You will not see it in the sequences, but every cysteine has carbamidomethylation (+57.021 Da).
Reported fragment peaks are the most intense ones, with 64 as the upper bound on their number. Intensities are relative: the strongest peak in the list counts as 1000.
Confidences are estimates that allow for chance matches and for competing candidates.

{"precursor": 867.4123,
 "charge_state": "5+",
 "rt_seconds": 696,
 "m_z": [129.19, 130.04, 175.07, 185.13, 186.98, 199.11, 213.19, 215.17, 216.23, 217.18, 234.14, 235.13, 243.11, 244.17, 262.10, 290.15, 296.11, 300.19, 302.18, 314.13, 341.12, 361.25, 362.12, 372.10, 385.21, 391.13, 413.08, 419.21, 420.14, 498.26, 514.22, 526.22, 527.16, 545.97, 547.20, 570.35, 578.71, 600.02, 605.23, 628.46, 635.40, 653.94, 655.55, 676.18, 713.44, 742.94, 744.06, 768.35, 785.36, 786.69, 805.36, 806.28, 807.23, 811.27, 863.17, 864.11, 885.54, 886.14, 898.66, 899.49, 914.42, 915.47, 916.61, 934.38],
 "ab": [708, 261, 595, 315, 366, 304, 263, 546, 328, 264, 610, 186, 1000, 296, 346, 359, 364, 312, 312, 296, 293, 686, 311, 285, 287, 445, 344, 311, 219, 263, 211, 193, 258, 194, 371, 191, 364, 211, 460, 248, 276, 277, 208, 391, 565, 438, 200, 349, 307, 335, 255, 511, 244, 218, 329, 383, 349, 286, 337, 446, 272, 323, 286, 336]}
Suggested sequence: LEELERQEELLGELDSKPDTVIANGEDTTSSEEEKEDR
Certainty: high, 99%
Close rivals: none found
Intensity explained: 28%
Backbone bonds with an ion: 13 of 37
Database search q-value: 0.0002
Order not shown by the fragments: L1-E2, L4-E8, L11-E26, D27-S31
Interpreted peaks:
175.07 y1
215.17 a2
243.11 b2
290.15 y2
372.10 b3
419.21 y3
514.22 b8^2
547.20 y4
578.71 b9^2
635.40 b10^2
676.18 y5
713.44 y12^2
805.36 y6
864.11 p-H2O^5
934.38 y7

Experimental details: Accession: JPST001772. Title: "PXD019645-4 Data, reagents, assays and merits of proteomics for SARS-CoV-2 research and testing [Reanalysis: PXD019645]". The digestion used trypsin. Instrument = Orbitrap Fusion Lumos. MS2 resolution: low (0.5 m/z tolerance).